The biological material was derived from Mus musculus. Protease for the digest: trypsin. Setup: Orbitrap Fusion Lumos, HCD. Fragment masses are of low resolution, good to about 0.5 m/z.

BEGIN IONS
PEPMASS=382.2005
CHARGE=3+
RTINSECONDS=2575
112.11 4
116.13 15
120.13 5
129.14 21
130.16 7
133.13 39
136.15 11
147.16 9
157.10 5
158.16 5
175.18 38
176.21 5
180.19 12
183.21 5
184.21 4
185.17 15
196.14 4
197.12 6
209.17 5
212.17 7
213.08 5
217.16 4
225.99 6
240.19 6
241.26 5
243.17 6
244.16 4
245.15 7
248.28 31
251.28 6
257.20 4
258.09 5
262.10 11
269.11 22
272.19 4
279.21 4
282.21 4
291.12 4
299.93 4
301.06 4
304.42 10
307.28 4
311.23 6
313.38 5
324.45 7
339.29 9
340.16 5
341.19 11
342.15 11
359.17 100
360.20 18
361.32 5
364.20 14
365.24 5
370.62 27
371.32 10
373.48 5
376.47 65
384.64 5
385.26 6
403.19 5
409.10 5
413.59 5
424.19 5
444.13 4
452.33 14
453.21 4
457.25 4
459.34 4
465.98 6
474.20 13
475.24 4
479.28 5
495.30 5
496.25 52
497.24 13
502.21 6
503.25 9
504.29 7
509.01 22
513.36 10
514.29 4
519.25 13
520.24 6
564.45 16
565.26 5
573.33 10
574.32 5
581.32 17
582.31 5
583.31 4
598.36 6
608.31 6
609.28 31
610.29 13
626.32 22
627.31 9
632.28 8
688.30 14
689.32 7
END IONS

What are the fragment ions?
y1 175.18, y3++ 180.19, b4-H2O++ 248.28, y2 262.10, y3-H2O 341.19, y3-NH3 342.15, y3 359.17, y3 isotope 360.20, precursor-H2O+++ 376.47, y7++ 452.33, y8++ 509.01, b4 513.36, b4 isotope 514.29, y4 519.25, y4 isotope 520.24, b5 626.32, b5 isotope 627.31, y5 632.28

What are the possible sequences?
* QLRDLC[Carbamidomethyl]PSR (confidence 99%)